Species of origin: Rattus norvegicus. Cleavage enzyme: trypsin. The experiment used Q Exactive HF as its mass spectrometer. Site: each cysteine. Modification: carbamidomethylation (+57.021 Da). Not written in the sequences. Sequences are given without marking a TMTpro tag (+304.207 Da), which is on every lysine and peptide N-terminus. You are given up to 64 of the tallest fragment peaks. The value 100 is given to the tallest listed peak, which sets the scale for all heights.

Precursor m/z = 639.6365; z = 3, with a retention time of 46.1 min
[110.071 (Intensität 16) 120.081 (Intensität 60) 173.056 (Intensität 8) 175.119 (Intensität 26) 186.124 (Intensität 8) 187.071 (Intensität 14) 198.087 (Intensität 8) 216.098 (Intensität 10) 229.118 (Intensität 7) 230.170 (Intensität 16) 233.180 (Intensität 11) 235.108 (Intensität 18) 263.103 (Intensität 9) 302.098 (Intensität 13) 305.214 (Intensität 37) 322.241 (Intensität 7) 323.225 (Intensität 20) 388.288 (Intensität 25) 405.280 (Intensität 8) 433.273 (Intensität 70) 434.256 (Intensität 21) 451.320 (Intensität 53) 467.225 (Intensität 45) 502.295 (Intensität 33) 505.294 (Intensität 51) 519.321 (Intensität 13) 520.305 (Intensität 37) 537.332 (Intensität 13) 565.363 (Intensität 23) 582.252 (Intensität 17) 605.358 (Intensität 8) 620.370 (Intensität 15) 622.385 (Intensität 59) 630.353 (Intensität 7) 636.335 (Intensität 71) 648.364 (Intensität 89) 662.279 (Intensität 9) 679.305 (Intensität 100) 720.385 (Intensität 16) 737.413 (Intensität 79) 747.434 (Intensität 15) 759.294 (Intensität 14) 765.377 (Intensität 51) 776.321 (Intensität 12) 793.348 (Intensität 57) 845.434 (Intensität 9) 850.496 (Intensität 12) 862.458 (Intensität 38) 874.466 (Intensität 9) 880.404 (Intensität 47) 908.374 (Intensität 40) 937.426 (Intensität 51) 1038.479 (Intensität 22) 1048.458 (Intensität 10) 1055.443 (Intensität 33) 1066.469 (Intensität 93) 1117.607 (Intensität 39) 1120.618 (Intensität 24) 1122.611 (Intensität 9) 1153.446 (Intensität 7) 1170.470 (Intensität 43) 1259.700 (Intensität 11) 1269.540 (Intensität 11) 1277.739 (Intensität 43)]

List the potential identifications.
QSQVDFDNPDYER (99%)

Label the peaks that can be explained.
mz,ion
120.081,imm F
175.119,y1
198.087,int. SQ-H2O
216.098,int. SQ
235.108,int. DF-CO
263.103,int. DF
305.214,tag ion
405.280,a1
433.273,b1
467.225,y3
502.295,b2-H2O
520.305,b2
582.252,y4
620.370,a3
630.353,b3-H2O
648.364,b3
662.279,y5-NH3
679.305,y5
747.434,b4
776.321,y6-NH3
793.348,y6
845.434,b5-NH3
862.458,b5
908.374,y7
1055.443,y8
1153.446,y9-NH3
1170.470,y9
1269.540,y10

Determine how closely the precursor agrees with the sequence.
The m/z calculates to 639.6364, so the error is +0.2 ppm.

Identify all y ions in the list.
y1, y3, y4, y5, y6, y7, y8, y9 and y10.